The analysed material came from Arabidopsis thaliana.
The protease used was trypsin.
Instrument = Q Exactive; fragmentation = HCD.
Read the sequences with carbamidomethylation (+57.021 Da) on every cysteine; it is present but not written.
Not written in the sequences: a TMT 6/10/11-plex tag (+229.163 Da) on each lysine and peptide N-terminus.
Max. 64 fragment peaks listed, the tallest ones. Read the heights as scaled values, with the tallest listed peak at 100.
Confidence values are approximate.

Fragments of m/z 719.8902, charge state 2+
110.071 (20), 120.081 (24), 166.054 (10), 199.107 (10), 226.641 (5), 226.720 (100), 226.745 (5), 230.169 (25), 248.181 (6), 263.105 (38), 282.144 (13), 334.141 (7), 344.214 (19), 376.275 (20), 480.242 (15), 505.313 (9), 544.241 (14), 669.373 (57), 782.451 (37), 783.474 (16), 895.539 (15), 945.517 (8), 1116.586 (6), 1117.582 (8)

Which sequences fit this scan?
NPLDLLPPSPM(+15.99)
P(correct): 99%

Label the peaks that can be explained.
166.054: y(1)
199.107: y(2)-CH4SO
230.169: intact tag
263.105: y(2)
282.144: internal PPS
344.214: b(1)
480.242: y(5)-CH4SO
544.241: y(5)
669.373: b(4)
782.451: b(5)
895.539: b(6)

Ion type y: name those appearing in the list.
y1, y2 and y5.